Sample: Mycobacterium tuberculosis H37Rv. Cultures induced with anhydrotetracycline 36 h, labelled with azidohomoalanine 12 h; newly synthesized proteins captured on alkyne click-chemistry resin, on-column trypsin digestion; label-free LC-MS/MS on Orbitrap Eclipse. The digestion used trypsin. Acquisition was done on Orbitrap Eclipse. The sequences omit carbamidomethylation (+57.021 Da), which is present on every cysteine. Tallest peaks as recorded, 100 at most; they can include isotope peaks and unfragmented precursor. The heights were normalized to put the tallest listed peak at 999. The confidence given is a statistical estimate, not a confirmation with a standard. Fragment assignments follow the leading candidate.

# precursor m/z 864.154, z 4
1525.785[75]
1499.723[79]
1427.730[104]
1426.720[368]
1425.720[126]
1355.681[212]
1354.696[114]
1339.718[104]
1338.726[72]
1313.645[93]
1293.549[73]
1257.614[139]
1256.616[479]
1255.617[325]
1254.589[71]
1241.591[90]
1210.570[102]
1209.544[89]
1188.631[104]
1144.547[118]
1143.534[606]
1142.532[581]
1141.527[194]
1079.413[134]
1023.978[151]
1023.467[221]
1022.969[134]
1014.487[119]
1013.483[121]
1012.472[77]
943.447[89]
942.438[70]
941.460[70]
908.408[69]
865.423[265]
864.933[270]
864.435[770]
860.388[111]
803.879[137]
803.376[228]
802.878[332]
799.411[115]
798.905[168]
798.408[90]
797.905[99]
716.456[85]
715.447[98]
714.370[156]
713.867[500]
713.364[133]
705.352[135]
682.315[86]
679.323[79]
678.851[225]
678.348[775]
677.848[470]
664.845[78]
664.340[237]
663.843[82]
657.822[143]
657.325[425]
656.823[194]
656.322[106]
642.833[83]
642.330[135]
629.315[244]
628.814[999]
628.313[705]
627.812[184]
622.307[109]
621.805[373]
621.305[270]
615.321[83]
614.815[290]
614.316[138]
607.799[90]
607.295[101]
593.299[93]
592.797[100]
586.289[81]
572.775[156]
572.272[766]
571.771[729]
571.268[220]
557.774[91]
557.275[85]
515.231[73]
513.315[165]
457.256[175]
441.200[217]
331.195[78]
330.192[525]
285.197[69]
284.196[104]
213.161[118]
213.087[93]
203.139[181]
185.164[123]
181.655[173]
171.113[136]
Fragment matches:
m/z 1079.41: y(8)
m/z 1293.55: y(10) +TL
m/z 802.88: y(13)^2 +PIT
m/z 860.39: y(14)^2 +D
m/z 1022.97: y(17)^2 +PDL
m/z 682.32: y(17)^3
m/z 171.11: b(2) +LG
m/z 656.32: b(7)
m/z 908.41: b(9) +HD
m/z 1209.54: b(12) +MLG
m/z 705.35: b(14)^2 +VT
m/z 1142.53: y(20)-H2O^2
m/z 803.38: y(13)^2 isotope
m/z 803.88: y(13)^2 2nd isotope
m/z 1023.47: y(17)^2 isotope
Best candidate: LGADEAVHDMLGVTPDLDPITTLCEHEEYGR
Estimated confidence: highly likely
Close rivals: -
Elemental formula: C147H229N39O53S2
Intensity explained: 13%
Bond coverage: 9 of 30
From protein: Uncharacterized protein (Rv0613c, I6Y897)
Taxon: Mycobacterium tuberculosis
Measured neutral mass: 3452.587 Da